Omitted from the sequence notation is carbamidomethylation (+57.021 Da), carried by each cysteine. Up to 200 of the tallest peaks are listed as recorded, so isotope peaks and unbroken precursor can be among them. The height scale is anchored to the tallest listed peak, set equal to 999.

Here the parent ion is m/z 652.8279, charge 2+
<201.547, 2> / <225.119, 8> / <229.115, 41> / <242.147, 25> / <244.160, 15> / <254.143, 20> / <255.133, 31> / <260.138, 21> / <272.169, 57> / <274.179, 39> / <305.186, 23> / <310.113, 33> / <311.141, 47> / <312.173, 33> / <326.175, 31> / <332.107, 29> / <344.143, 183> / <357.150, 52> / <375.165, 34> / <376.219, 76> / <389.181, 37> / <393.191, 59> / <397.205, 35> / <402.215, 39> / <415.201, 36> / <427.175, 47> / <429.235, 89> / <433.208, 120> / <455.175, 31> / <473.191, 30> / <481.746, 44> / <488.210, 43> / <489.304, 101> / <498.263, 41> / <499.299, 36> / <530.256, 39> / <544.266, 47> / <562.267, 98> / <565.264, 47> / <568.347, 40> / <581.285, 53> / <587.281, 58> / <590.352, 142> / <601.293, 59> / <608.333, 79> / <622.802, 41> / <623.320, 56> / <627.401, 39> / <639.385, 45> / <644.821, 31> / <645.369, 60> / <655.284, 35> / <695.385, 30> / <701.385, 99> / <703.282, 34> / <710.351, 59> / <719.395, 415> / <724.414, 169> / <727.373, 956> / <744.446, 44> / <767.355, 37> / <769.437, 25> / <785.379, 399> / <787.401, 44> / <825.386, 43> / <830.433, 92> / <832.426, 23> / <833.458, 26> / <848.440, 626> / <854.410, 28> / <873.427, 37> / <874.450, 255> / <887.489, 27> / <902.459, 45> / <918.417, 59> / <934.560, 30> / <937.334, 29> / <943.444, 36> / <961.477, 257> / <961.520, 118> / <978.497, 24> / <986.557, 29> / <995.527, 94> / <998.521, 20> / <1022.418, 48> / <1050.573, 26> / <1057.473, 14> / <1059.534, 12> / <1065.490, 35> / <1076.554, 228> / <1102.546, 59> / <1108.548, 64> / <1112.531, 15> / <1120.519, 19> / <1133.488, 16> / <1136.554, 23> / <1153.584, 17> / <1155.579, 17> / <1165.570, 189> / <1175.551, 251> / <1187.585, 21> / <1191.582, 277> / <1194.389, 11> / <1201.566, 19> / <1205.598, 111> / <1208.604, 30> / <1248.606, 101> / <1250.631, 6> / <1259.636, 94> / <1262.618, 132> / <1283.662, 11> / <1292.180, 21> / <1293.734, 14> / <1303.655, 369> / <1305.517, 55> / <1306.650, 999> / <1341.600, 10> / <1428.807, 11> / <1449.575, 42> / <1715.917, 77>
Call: IDDLEETLASAK
Confidence: 0.90
Elemental formula: C55H93N13O23 | Precursor mass error: -7.3 ppm | Matched intensity: 25% | Bond coverage: 9 of 11 | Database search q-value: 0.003 | Observed mass: 1303.641 Da | Peptide ends: one end was not made by the enzyme
Peak assignments: 848.440 y8; 719.395 y7; 1191.582 y11; 1076.554 y10; 344.143 b3; 590.352 y6; 961.520 y9; 489.304 y5; 701.385 y7-H2O; 830.433 y8-H2O; 376.219 y4; 587.281 y11-H2O^2+; 229.115 b2; 530.256 y10-NH3^2+; 473.191 internal DDLE; 305.186 y3; 1059.534 y10-NH3

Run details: The sample is from Homo sapiens. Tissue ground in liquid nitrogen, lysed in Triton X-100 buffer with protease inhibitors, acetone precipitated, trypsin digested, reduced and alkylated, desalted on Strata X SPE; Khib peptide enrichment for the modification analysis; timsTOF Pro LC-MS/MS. Digestion: trypsin. The spectra were recorded on timsTOF Pro. These are deconvoluted peaks, so an ion of higher charge, the precursor included, can appear at its 1+ m/z.